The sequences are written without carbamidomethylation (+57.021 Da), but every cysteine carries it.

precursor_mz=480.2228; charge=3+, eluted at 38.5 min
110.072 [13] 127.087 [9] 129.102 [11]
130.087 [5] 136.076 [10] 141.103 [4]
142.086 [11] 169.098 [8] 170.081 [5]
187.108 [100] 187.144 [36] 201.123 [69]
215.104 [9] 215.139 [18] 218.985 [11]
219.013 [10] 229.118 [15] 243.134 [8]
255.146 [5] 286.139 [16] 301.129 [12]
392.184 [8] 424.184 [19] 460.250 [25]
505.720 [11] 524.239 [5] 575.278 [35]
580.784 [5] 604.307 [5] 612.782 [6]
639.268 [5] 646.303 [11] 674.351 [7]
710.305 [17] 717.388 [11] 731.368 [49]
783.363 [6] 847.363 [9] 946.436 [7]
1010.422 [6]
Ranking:
1. DVTIYHADTM(+15.99)EK - 99%
PTMs: oxidation on M10
Molecular formula: C61H95N15O23S
Protein match: Larval serum protein 1 alpha chain (Lsp1alpha, P11995)
Residues: 777-788
Organism: Drosophila melanogaster
Stretches of unproven order: D1-V2, T3-I4, T9-K12
Peak labels: [(187.108, "a2+"), (424.184, "y7++"), (710.305, "y6+"), (110.072, "imm H"), (129.102, "y1-H2O+"), (505.720, "y8++"), (646.303, "y6-CH4SO+"), (136.076, "imm Y"), (215.104, "b2+"), (847.363, "y7+"), (392.184, "y7-CH4SO++"), (783.363, "y7-CH4SO+"), (612.782, "y10++"), (1010.422, "y8+"), (639.268, "y5+"), (580.784, "y10-CH4SO++"), (524.239, "y4+"), (130.087, "y1-NH3+")]
Probably co-isolated: DLGVDTSPR/2 at m/z 480.24, with b2+ 229.118, b3+ 286.139, y4+ 460.250, y5+ 575.278, y6+ 674.351, y7+ 731.368

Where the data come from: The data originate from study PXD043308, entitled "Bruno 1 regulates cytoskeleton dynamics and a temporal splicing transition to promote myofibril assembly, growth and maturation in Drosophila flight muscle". Sample organism: Drosophila melanogaster. Dissected flight muscle (30 flies per sample) processed with iST kit (trypsin); peptides separated on 25 cm C18 nanoLC column, 100 min gradient; Q Exactive HF, data-dependent top-10 acquisition, label-free. Conditions of this sample: material: flight muscle. Digestion enzyme: trypsin. Measured on Q Exactive HF (HCD).